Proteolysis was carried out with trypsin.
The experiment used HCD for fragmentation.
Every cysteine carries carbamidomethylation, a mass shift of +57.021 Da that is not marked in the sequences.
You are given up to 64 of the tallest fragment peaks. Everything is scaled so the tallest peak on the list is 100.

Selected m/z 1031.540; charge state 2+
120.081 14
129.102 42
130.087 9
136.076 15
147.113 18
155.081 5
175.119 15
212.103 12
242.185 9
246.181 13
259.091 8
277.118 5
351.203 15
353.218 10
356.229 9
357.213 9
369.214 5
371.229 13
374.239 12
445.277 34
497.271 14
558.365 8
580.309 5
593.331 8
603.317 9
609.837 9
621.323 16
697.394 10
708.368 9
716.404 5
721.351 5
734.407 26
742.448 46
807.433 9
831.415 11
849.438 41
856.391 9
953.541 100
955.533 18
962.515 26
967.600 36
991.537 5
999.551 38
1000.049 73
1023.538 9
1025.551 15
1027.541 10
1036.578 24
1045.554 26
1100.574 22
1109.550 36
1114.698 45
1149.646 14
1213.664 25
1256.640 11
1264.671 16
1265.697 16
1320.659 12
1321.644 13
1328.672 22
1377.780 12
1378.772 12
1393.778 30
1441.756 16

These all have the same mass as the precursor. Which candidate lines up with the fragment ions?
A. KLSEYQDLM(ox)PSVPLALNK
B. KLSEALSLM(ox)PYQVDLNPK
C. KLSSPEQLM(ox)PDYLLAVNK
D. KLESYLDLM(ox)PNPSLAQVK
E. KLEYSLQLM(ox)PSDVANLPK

KLESYLDLM(ox)PNPSLAQVK (D). Match counts for b and y ions: 7 for A, 2 for B, 2 for C, 19 for D and 7 for E.

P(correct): 99%
Fragment ions: 953.541 y9, 1000.049 precursor-CH4SO^2+i, 742.448 y7, 129.102 y1-H2O, 849.438 b7, 999.551 precursor-CH4SO^2, 1109.550 b9, 445.277 y4, 1045.554 b9-CH4SO, 734.407 b6, 962.515 b8, 1213.664 y11, 1036.578 y10-CH4SO, 1100.574 y10, 1328.672 y12, 147.113 y1, 621.323 b5, 1441.756 y13, 136.076 Y immonium, 497.271 int PSLAQ, 371.229 b3, 246.181 y2, 374.239 y3, 1378.772 y13-CH4SO+i, 212.103 int PN, 1377.780 y13-CH4SO, 1320.659 b11, 831.415 b7-H2O, 353.218 b3-H2O, 603.317 b5-H2O, 356.229 y3-H2O, 242.185 b2, 130.087 y1-NH3, 357.213 y3-NH3, 558.365 y5, 593.331 a5, 716.404 b6-H2O, 580.309 int PNPSLA, 369.214 int PSLA